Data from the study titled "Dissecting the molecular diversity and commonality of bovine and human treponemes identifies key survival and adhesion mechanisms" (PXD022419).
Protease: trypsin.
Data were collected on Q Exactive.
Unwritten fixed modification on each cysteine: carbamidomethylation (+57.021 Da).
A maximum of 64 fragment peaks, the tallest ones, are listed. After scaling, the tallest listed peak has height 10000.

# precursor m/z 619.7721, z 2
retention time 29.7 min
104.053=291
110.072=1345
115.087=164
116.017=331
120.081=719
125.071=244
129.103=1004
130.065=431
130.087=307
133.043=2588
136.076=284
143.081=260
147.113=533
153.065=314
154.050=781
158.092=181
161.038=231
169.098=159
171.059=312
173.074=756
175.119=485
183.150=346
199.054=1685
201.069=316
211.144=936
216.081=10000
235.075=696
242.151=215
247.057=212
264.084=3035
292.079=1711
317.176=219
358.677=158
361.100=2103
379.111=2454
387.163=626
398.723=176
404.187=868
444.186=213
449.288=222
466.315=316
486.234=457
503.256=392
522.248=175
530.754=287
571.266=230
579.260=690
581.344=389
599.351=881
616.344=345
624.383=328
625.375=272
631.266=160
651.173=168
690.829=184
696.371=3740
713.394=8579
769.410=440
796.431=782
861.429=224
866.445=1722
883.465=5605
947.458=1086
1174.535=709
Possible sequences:
1) CMSM(+15.99)PLVRDN [99%]
Elemental formula: C48H83N15O17S3; Mass error: +3.5 ppm; Bonds covered: 6 of 9; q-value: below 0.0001; Protein match: Arginine deiminase (arcA, A0AA87TEY8); Protein positions: 399-408; Neutral mass: 1237.530 Da
Labelled peaks:
104.053=291 [imm(M)]
110.072=1345 [unknown]
115.087=164 [unknown]
116.017=331 [unknown]
120.081=719 [unknown]
125.071=244 [unknown]
129.103=1004 [unknown]
130.065=431 [unknown]
130.087=307 [unknown]
133.043=2588 [a1]
136.076=284 [unknown]
143.081=260 [unknown]
147.113=533 [unknown]
153.065=314 [unknown]
154.050=781 [unknown]
158.092=181 [unknown]
161.038=231 [unknown]
169.098=159 [unknown]
171.059=312 [unknown]
173.074=756 [unknown]
175.119=485 [unknown]
183.150=346 [internal-PL-CO]
199.054=1685 [unknown]
201.069=316 [unknown]
211.144=936 [internal-PL]
216.081=10000 [unknown]
235.075=696 [internal-SM(+15.99)]
242.151=215 [unknown]
247.057=212 [unknown]
264.084=3035 [a2]
292.079=1711 [b2]
317.176=219 [unknown]
358.677=158 [unknown]
361.100=2103 [b3-H2O]
379.111=2454 [b3]
387.163=626 [y3-NH3]
398.723=176 [unknown]
404.187=868 [y3]
444.186=213 [unknown]
449.288=222 [unknown]
466.315=316 [internal-PLVR]
486.234=457 [y4-NH3]
503.256=392 [y4]
522.248=175 [unknown]
530.754=287 [y9-H2O 2+]
571.266=230 [unknown]
579.260=690 [unknown]
581.344=389 [internal-PLVRD]
599.351=881 [unknown]
616.344=345 [y5]
624.383=328 [unknown]
625.375=272 [unknown]
631.266=160 [unknown]
651.173=168 [unknown]
690.829=184 [unknown]
696.371=3740 [y6-NH3]
713.394=8579 [y6]
769.410=440 [unknown]
796.431=782 [y7-CH4SO]
861.429=224 [unknown]
866.445=1722 [unknown]
883.465=5605 [y8-CH4SO]
947.458=1086 [y8]
1174.535=709 [unknown]